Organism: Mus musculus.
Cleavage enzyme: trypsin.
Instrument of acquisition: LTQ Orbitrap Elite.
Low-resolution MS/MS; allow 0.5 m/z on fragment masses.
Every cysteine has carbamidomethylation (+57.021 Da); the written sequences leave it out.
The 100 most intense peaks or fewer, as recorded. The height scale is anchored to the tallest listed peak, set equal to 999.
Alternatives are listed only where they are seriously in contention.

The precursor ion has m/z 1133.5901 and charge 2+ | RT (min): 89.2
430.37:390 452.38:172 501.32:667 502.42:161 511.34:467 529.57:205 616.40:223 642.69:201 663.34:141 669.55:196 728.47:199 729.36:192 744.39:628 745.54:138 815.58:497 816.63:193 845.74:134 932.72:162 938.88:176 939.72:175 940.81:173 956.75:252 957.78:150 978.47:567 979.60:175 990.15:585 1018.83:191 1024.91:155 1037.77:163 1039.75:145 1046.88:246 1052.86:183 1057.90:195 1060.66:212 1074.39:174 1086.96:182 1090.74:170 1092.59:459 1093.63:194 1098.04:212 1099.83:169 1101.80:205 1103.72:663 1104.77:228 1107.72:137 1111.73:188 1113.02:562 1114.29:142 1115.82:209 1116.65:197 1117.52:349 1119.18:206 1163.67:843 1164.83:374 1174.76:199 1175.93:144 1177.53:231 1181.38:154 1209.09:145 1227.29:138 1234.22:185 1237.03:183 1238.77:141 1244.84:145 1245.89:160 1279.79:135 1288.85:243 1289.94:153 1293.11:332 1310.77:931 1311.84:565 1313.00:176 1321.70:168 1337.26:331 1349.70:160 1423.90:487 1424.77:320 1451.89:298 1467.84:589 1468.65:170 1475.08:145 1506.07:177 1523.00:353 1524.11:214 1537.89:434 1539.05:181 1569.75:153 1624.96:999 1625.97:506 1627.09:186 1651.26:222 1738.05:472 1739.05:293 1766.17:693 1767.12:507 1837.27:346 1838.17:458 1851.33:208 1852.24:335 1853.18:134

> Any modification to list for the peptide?
No, none.

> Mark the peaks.
y4+	430.37
y5+ +A	501.32
y6+ +D	616.40
y8+ +GA	744.39
y9+ +A	815.58
y10+ +Y	978.47
y11+ +N	1092.59
y12+ +A	1163.67
y13+ +F	1310.77
y14+ +L	1423.90
y15+ +N	1537.89
y16+ +S	1624.96
y17+ +L	1738.05
y19++ +KL	990.15
y20++ +L	1046.88
b5+	529.57
b6+ +L	642.69
b9+ +SNL	956.75
b10+ +F	1103.72
b11+ +A	1174.76
b12+ +N	1288.85
b13+ +Y	1451.89
b14+ +A	1523.00
b17+ +GAD	1766.17
b18+ +A	1837.27
y7-H2O+	669.55
b5-H2O+	511.34
y5+ iso1	502.42
y8+ iso1	745.54
y9+ iso1	816.63
b9+ iso1	957.78
y10+ iso1	979.60
y11+ iso1	1093.63
b10+ iso1	1104.77
y12+ iso1	1164.83
b11+ iso1	1175.93
b12+ iso1	1289.94
y13+ iso1	1311.84
y14+ iso1	1424.77
b14+ iso1	1524.11
y15+ iso1	1539.05
y16+ iso1	1625.97
y17+ iso1	1739.05
b17+ iso1	1767.12
b18+ iso1	1838.17

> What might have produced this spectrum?
SSLKLLSNLFANYAGADAPADK
Confidence: secure, 99%
Other candidates: none

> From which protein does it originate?
Myosin-7 (Myh7, Q91Z83), residues 612 to 633.